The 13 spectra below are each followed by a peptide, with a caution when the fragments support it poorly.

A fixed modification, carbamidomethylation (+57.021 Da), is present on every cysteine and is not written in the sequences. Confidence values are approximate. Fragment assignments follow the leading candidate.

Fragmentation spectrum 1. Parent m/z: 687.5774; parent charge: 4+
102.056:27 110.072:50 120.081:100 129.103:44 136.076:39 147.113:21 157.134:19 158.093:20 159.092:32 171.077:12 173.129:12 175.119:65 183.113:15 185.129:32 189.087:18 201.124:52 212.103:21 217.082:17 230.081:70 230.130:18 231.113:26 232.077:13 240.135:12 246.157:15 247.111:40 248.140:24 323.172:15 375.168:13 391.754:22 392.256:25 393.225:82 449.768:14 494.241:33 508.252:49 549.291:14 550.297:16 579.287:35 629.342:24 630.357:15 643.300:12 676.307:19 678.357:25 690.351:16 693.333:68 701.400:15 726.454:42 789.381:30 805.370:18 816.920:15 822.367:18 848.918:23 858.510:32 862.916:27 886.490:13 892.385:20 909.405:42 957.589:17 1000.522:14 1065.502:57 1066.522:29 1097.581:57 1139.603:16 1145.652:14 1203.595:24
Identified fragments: 175.119 y1; 246.157 y2; 393.225 y3; 508.252 y4; 579.287 y5; 693.333 y6; 822.367 y7; 909.405 y8; 185.129 b2; 550.297 b5; 678.357 b7; 1203.595 b11; 789.381 b15^2+; 862.916 b16^2+; 158.093 y1-NH3; 676.307 y6-NH3; 892.385 y8-NH3; 1139.603 b11-CH4SO; 157.134 a2; 173.129 internal LS-CO; 183.113 internal LS-H2O; 189.087 internal SE-CO; 201.124 internal LS; 217.082 internal SE; 375.168 internal PGYG; 102.056 imm(E); 110.072 imm(H); 120.081 imm(F); 136.076 imm(Y)
Peptide: IAVEHGAQM[+15.9949]IHPGYGFLSENADFAR isolated at M+1
How sure: firm
Calculated monoisotopic mass: 2745.2969 Da; Species: Neurospora crassa; Order not shown by the fragments: I1-A2, V3-H5, G6-A7, Q8-H11, P12-G15

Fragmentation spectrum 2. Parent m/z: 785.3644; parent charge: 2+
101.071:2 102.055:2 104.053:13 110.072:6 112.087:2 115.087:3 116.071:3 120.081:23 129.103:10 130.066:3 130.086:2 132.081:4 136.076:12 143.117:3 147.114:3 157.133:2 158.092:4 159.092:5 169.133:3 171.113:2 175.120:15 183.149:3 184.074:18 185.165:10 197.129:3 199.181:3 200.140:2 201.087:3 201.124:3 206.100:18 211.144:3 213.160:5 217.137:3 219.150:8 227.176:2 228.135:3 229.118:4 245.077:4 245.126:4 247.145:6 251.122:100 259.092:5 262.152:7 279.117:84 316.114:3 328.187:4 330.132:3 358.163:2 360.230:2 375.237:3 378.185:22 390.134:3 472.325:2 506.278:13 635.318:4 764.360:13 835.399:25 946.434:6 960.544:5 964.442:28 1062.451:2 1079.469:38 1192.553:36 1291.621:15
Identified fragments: none made
Peptide: none found

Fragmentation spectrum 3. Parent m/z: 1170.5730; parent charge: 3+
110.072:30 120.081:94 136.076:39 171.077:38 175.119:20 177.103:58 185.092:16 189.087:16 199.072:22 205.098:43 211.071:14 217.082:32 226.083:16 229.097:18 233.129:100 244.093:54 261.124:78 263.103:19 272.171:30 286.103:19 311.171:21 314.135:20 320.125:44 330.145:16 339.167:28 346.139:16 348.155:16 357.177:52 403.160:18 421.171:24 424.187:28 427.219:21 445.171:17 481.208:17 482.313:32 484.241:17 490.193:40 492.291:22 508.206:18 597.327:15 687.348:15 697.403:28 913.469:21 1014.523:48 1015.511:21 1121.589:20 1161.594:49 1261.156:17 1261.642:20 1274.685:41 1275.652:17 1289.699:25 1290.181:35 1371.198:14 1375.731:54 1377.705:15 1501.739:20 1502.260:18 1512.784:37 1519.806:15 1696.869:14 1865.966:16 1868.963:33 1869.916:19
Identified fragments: 175.119 y1; 272.171 y2; 482.313 y4; 697.403 y6; 913.469 y8; 1014.523 y9; 1161.594 y10; 1274.685 y11; 1375.731 y12; 1512.784 y13; 1696.869 y15; 1868.963 y17; 1261.156 y23^2+; 1289.699 y24^2+; 1371.198 y25^2+; 205.098 b2; 320.125 b3; 421.171 b4; 508.206 b5; 403.160 b4-H2O; 490.193 b5-H2O; 177.103 a2; 171.077 internal TS-H2O; 185.092 internal SP; 189.087 internal TS; 199.072 internal DT-H2O; 217.082 internal DT; 233.129 internal PY-CO; 244.093 internal GDA; 261.124 internal PY; 263.103 internal FD; 314.135 internal PSE; 330.145 internal SPY-H2O; 348.155 internal SPY; 357.177 internal LGDA; 424.187 internal PYY; 427.219 internal PSEI; 481.208 internal PYYG; 110.072 imm(H); 120.081 imm(F); 136.076 imm(Y)
Peptide: GFDTSPYYGPSEILLGDALHTLFTSETNPLPR isolated at M+1
How sure: firm
Calculated monoisotopic mass: 3507.7198 Da; Species: Neurospora crassa; Order not shown by the fragments: G1-F2, P6-Y7, P10-L15, G16-D17, A18-L19, S25-E26, T27-N28, P29-L30

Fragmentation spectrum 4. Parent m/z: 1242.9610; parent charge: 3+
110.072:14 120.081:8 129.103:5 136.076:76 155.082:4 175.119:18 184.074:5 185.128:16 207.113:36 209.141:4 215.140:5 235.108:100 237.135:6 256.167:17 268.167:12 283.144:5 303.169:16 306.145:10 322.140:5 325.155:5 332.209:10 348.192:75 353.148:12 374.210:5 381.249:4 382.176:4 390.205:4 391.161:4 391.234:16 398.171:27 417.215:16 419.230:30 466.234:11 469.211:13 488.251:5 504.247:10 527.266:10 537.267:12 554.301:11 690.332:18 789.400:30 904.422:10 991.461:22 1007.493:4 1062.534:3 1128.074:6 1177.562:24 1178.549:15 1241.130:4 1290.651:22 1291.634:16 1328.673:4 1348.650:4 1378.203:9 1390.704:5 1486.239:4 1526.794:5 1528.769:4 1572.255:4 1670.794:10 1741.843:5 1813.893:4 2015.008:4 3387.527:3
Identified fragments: 175.119 y1; 207.113 y3^2+; 527.266 y5; 690.332 y6; 789.400 y7; 904.422 y8; 991.461 y9; 1177.562 y11; 1290.651 y12; 1526.794 y14; 1670.794 y16; 1741.843 y17; 1241.130 y24^2+; 1528.769 y31^2+; 235.108 b2; 348.192 b3; 419.230 b4; 1062.534 y21-NH3^2+; 391.234 a4; 185.128 internal AL; 209.141 internal HV-CO; 237.135 internal HV; 256.167 internal ALA; 322.140 internal AYS; 110.072 imm(H); 136.076 imm(Y)
Peptide: YALAYSSGSATTANILQSLAAGSHVISVSDVYGGTHR isolated at M+2
How sure: fair
Runners-up: YALAYSSGSATTANILQ[+0.9840]SLAAGSHVISVSDVYGGTHR isolated at M+1 (speculative)
Species: Neurospora crassa

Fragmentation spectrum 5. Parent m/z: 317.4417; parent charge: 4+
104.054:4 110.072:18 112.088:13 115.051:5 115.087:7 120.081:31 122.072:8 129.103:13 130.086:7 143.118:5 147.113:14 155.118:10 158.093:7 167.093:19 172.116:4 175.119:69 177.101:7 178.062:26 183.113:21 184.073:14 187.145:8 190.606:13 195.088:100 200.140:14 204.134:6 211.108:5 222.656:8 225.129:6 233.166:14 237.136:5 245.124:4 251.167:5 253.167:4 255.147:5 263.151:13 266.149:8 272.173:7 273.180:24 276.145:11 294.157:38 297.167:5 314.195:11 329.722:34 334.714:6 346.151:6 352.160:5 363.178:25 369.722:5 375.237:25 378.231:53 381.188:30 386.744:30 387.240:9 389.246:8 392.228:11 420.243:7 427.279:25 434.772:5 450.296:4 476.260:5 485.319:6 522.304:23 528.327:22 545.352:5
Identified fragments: 175.119 y1; 222.656 y3^2+; 545.352 y4; 273.180 y4^2+; 329.722 y5^2+; 386.744 y6^2+; 195.088 b2; 294.157 b3; 381.188 b4; 158.093 y1-NH3; 314.195 y2-NH3; 427.279 y3-NH3; 528.327 y4-NH3; 378.231 y6-NH3^2+; 434.772 y7-NH3^2+; 276.145 b3-H2O; 363.178 b4-H2O; 476.260 b5-H2O; 167.093 a2; 237.136 internal HV; 110.072 imm(H); 112.088 imm(R-NH3)
Peptide: GHVSLNLTLRR isolated at M+1
How sure: firm
Calculated monoisotopic mass: 1264.7364 Da; Species: Neurospora crassa; Order not shown by the fragments: G1-H2, L9-R10

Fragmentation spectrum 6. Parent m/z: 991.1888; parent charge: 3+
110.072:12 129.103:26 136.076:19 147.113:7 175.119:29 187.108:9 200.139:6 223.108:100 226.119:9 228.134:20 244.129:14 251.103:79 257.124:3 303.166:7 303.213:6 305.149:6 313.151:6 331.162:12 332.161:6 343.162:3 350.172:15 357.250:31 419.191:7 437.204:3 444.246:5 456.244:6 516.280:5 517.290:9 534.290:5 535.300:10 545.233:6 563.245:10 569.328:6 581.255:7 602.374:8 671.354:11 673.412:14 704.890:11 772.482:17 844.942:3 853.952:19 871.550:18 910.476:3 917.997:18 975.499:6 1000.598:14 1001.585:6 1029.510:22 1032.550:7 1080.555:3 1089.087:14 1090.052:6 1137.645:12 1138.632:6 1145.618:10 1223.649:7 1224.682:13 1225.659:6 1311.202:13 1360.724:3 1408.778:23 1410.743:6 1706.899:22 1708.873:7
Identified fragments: 175.119 y1; 303.213 y2; 602.374 y4; 673.412 y5; 772.482 y6; 871.550 y7; 1000.598 y8; 1137.645 y9; 569.328 y9^2+; 1224.682 y10; 1408.778 y12; 704.890 y12^2+; 1706.899 y15; 853.952 y15^2+; 917.997 y16^2+; 975.499 y17^2+; 1089.087 y19^2+; 1145.618 y20^2+; 1223.649 y22^2+; 251.103 b2; 350.172 b3; 437.204 b4; 581.255 b6; 1360.724 b13; 200.139 y3-NH3^2+; 844.942 y15-H2O^2+; 1080.555 y19-NH3^2+; 332.161 b3-H2O; 419.191 b4-H2O; 563.245 b6-H2O; 223.108 a2; 187.108 internal VS; 228.134 internal IN; 244.129 internal DK; 331.162 internal VSSG; 343.162 internal NLD; 456.244 internal INLD; 110.072 imm(H); 136.076 imm(Y)
Peptide: SYVSSGVINLDKPSNPSSHEVVAWIKR isolated at M+2
How sure: firm
Calculated monoisotopic mass: 2968.5407 Da; Species: Neurospora crassa; Order not shown by the fragments: S1-Y2, N9-L10, S14-N15, P16-S17, W24-I25

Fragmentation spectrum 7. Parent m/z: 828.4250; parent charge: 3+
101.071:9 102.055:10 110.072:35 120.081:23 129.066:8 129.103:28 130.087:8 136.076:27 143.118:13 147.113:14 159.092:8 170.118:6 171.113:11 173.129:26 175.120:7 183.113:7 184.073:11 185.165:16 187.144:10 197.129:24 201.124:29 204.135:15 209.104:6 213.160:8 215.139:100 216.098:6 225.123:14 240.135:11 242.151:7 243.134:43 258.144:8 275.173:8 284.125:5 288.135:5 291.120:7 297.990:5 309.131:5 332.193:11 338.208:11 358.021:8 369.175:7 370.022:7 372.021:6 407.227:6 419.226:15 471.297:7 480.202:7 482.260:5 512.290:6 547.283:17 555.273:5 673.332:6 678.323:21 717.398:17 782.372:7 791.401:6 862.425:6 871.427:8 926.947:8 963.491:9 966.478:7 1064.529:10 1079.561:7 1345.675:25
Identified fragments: 147.113 y1; 204.135 y2; 275.173 y3; 332.193 y4; 419.226 y5; 547.283 y7; 678.323 y8; 791.401 y9; 963.491 y11; 1345.675 y15; 673.332 y15^2+; 871.427 y19^2+; 243.134 b2; 129.103 y1-H2O; 130.087 y1-NH3; 258.144 y3-NH3; 862.425 y19-H2O^2+; 926.947 y20-NH3^2+; 225.123 b2-H2O; 338.208 b3-H2O; 482.260 b5-H2O; 102.055 a1; 215.139 a2; 129.066 internal GA; 143.118 internal GI-CO; 171.113 internal GI; 173.129 internal LS-CO; 183.113 internal LS-H2O; 201.124 internal LS; 209.104 internal AH; 216.098 internal GAS; 242.151 internal IQ; 284.125 internal PGE; 101.071 imm(Q); 110.072 imm(H)
Peptide: EILSGIQGMAHPGEVTAIMGASGAGK isolated at M+1
How sure: good
Calculated monoisotopic mass: 2481.2356 Da; Species: Neurospora crassa; Order not shown by the fragments: E1-I2, L3-Q7, G8-H11, P12-V15, T16-A17, G20-A21

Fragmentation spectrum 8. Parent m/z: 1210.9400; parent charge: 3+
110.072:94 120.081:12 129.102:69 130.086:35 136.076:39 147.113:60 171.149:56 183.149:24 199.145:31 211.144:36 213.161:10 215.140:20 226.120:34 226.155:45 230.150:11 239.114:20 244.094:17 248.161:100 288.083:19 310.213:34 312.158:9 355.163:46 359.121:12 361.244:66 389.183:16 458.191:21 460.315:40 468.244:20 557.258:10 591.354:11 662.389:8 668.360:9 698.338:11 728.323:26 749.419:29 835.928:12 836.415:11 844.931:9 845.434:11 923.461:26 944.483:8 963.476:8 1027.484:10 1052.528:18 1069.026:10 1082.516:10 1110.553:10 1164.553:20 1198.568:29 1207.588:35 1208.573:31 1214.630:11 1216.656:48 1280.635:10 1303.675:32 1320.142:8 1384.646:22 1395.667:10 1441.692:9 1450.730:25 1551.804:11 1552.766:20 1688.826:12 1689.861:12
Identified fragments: 147.113 y1; 248.161 y2; 361.244 y3; 460.315 y4; 591.354 y5; 662.389 y6; 749.419 y7; 1216.656 y11; 1303.675 y12; 1551.804 y14; 844.931 y15^2+; 199.145 b2; 557.258 b6; 728.323 b8; 1052.528 b11; 1280.635 b13; 1395.667 b14; 698.338 b14^2+; 836.415 b16^2+; 1207.588 b23^2+; 1320.142 b25^2+; 1384.646 b26^2+; 129.102 y1-H2O; 130.086 y1-NH3; 230.150 y2-H2O; 835.928 y15-H2O^2+; 1164.553 b12-NH3; 1198.568 b23-H2O^2+; 171.149 a2; 213.161 internal VL; 215.140 internal LT; 226.120 internal PQ; 226.155 internal PK; 239.114 internal HT; 244.094 internal DGA; 288.083 internal DDG; 355.163 internal PQE; 359.121 internal DDGA; 389.183 internal SAMV; 468.244 internal PQEI; 668.360 internal PKVEVD; 110.072 imm(H); 120.081 imm(F); 136.076 imm(Y); 845.434 y15^2+ iso1
Peptide: VVDDGAGNPKVEVDYLNGVHTFSPQEISAMVLTK isolated at M+1
How sure: tentative
Runners-up: VVDDGAGNPKVEVDYLN[+0.9840]GVHTFSPQEISAMVLTK (speculative)

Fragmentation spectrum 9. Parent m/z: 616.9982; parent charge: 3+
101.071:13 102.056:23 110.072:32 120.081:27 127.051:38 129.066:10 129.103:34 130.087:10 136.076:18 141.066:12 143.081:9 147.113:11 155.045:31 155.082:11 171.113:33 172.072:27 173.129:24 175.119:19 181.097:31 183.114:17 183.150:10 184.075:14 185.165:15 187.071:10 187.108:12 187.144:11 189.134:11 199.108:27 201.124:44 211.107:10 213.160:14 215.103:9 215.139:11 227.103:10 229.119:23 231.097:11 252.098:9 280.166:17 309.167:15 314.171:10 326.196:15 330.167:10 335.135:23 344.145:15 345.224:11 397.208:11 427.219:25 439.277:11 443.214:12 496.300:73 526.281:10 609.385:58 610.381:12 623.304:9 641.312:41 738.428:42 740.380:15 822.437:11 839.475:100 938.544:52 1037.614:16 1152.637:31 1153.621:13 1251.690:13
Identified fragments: 189.134 y1; 326.196 y2; 439.277 y3; 496.300 y4; 609.385 y5; 738.428 y6; 839.475 y7; 938.544 y8; 1037.614 y9; 1152.637 y10; 172.072 b2; 309.167 y2-NH3; 155.045 b2-NH3; 252.098 b3-NH3; 171.113 internal LG; 173.129 internal TV-CO; 181.097 internal PT-H2O; 183.114 internal TV-H2O; 187.108 internal VD-CO; 199.108 internal PT; 201.124 internal TV; 211.107 internal VE-H2O; 215.103 internal VD; 229.119 internal VE; 231.097 internal TE; 314.171 internal VDV; 330.167 internal TVE; 344.145 internal EVD; 427.219 internal PTVE; 443.214 internal VEVD; 641.312 internal PTVEVD; 102.056 imm(E); 110.072 imm(H)
Peptide: GNPTVEVDVVTELGLHR[+14.0157]
How sure: good
Calculated monoisotopic mass: 1847.9741 Da; Species: Neurospora crassa; Order not shown by the fragments: G1-N2, P3-V7

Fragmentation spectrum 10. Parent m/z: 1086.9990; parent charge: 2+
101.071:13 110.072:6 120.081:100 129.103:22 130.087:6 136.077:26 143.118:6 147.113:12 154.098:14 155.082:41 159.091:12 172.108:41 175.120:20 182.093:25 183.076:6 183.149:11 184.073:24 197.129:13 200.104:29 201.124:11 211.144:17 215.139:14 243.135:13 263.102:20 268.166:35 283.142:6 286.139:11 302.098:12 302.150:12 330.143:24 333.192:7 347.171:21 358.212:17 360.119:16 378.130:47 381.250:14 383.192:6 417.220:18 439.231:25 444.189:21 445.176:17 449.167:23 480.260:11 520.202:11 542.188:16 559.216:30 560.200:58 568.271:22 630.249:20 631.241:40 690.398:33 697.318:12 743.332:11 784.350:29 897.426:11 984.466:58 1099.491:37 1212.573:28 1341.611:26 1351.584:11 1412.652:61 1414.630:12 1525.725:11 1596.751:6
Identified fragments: 175.120 y1; 568.271 y4; 697.318 y5; 784.350 y6; 897.426 y7; 984.466 y8; 1099.491 y9; 1212.573 y10; 1341.611 y11; 1412.652 y12; 1525.725 y13; 1596.751 y14; 200.104 b2; 347.171 b3; 182.093 b2-H2O; 183.076 b2-NH3; 330.143 b3-NH3; 444.189 b4-H2O; 445.176 b4-NH3; 559.216 b5-H2O; 560.200 b5-NH3; 630.249 b6-H2O; 631.241 b6-NH3; 743.332 b7-H2O; 101.071 a1; 172.108 a2; 201.124 internal SL; 215.139 internal EL-CO; 243.135 internal EL; 263.102 internal FD; 302.098 internal DDA; 378.130 internal FDD; 449.167 internal AFDD; 120.081 imm(F); 136.077 imm(Y)
Peptide: QAFDDAIAELDSLSEE[+14.0157]SYR
How sure: fair
Runners-up: QAFDDAIAELDSLSEESYR[+14.0157] (speculative)

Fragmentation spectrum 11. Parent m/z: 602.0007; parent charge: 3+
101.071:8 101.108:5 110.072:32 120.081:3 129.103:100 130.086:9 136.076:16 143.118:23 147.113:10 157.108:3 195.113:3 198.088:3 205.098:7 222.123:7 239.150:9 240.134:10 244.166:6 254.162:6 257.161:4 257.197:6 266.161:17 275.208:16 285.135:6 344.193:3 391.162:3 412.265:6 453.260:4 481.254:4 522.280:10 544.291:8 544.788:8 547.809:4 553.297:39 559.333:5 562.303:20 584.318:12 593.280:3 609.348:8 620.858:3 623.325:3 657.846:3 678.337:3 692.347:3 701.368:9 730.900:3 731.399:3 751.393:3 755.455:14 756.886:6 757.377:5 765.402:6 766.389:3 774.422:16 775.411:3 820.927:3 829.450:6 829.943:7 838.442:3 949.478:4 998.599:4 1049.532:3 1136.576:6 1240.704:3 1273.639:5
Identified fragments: 147.113 y1; 275.208 y2; 412.265 y3; 559.333 y4; 755.455 y6; 998.599 y8; 1240.704 y11; 620.858 y11^2+; 730.900 y13^2+; 774.422 y14^2+; 838.442 y15^2+; 257.161 b2; 344.193 b3; 1049.532 b10; 623.325 b12^2+; 765.402 b14^2+; 829.450 b15^2+; 129.103 y1-H2O; 130.086 y1-NH3; 257.197 y2-H2O; 829.943 y15-NH3^2+; 239.150 b2-H2O; 240.134 b2-NH3; 120.081 b2-H2O^2+; 756.886 b14-NH3^2+; 820.927 b15-NH3^2+; 101.108 a1; 481.254 internal PVFH; 609.348 internal PVFHK; 101.071 imm(Q); 110.072 imm(H); 136.076 imm(Y); 731.399 y13^2+ iso1
Peptide: KQSGYGGQTK[+14.0157]PVFHKK
How sure: good
Calculated monoisotopic mass: 1802.9792 Da; Species: Neurospora crassa; Order not shown by the fragments: G4-Y5, G6-Q8, T9-K10, P11-V12

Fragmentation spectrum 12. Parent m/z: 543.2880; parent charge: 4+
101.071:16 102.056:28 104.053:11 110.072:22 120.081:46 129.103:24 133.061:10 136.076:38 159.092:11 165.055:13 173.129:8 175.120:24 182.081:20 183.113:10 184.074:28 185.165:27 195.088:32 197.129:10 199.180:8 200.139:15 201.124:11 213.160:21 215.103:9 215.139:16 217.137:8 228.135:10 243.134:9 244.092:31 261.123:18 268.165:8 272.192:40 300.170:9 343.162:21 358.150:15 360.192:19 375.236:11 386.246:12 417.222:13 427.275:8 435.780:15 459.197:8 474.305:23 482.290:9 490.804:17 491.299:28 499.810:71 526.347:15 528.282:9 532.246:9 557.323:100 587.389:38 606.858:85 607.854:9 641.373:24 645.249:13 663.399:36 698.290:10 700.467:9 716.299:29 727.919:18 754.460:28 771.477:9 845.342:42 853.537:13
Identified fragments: 175.120 y1; 272.192 y4^2+; 771.477 y6; 386.246 y6^2+; 435.780 y7^2+; 499.810 y8^2+; 557.323 y9^2+; 606.858 y10^2+; 663.399 y11^2+; 727.919 y12^2+; 195.088 b2; 358.150 b3; 459.197 b4; 716.299 b7; 845.342 b8; 427.275 y3-NH3; 526.347 y4-NH3; 641.373 y5-NH3; 754.460 y6-NH3; 490.804 y8-H2O^2+; 491.299 y8-NH3^2+; 698.290 b7-H2O; 185.165 internal LV-CO; 200.139 internal QV-CO; 213.160 internal LV; 215.103 internal VD; 215.139 internal EL-CO; 228.135 internal QV; 243.134 internal EL; 244.092 internal DQ; 343.162 internal VDQ; 101.071 imm(Q); 102.056 imm(E); 110.072 imm(H); 136.076 imm(Y)
Peptide: GHYTEGAELVDQVLDVVR[+14.0157]R
How sure: good
Calculated monoisotopic mass: 2169.1178 Da; Species: Neurospora crassa; Order not shown by the fragments: G1-H2, E5-A7, L14-D15, V16-R18

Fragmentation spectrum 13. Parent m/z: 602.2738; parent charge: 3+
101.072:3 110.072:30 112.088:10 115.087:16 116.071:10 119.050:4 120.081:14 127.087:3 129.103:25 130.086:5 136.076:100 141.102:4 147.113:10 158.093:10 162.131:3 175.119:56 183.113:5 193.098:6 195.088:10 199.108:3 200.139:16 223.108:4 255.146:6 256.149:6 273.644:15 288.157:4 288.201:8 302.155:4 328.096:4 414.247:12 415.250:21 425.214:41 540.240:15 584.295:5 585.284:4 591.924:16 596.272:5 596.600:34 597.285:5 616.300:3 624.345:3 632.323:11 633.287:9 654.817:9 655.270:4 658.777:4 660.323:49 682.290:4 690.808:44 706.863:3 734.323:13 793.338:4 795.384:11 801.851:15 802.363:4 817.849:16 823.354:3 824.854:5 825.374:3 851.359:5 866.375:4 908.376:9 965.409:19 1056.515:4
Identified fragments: 175.119 y1; 425.214 y3; 540.240 y4; 655.270 y5; 658.777 y13^2+; 817.849 y17^2+; 273.644 b6^2+; 302.155 b7^2+; 660.323 b8; 633.287 b14^2+; 690.808 b15^2+; 734.323 b16^2+; 158.093 y1-NH3; 851.359 y7-NH3; 908.376 y8-NH3; 965.409 y9-NH3; 585.284 b7-H2O; 682.290 b15-NH3^2+; 632.323 a8; 596.272 precursor-H2O^3+; 596.600 precursor-NH3^3+; 112.088 imm(R-NH3); 120.081 imm(F); 136.076 imm(Y)
Peptide: R[+14.0157]GGGFGGGYGGGRDDSYR
How sure: good
Calculated monoisotopic mass: 1803.8037 Da; Species: Neurospora crassa; Order not shown by the fragments: G2-F5, Y9-R13

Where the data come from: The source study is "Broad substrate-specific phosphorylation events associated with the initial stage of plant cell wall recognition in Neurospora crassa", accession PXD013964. This sample is of Neurospora crassa origin. Recorded for this sample: strain: FGSC 2489; genotype: wild type; medium: Vogel's salts, pre-grown on 2% sucrose; treatment: D-galacturonic acid + L-rhamnose; dose: 1 mM each; time: 2 minute. The peptides result from digestion with trypsin. The data come from Q Exactive.